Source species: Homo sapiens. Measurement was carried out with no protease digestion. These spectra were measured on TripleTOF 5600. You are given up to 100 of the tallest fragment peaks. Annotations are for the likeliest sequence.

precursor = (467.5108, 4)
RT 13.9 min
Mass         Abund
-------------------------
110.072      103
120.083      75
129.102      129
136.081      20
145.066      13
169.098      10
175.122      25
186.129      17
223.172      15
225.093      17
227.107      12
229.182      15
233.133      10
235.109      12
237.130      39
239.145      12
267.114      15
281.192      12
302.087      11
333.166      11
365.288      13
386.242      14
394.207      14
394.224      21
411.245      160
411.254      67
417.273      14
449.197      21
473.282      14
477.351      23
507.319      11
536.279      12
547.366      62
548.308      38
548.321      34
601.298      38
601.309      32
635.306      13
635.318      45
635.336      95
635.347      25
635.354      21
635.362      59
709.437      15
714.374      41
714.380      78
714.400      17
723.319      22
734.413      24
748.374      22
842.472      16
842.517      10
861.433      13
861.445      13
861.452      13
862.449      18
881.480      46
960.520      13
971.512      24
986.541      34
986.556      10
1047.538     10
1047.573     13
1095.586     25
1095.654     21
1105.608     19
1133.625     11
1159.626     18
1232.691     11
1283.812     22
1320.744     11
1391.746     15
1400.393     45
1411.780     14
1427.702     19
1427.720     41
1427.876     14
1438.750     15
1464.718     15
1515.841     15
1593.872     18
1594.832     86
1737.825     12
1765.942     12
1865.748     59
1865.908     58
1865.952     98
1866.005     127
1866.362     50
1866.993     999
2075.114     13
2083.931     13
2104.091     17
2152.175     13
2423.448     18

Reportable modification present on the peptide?
No.

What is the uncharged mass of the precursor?
1866.014 Da = 4 × (m/z − 1.00728).

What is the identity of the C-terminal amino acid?
R, arginine.

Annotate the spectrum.
175.122 is y1 +R, 411.245 is y3 +HV, 548.308 is y4 +H, 635.336 is y5 +S, 734.413 is y6 +V, 881.480 is y7 +F, 1594.832 is y13, 145.066 is b2 +SG, 386.242 is b4 +KL, 473.282 is b5 +S, 986.541 is b9, 1133.625 is b10 +F, 1232.691 is b11 +V, 1593.872 is b14 +SHH, 394.224 is y3-NH3, 1464.718 is y12-NH3, 1438.750 is b13-H2O, 1105.608 is a10, 1866.993 is precursor, 110.072 is immonium H, 120.083 is immonium F

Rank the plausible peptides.
SGKLSRELDFVSHHVR
Probability: 99%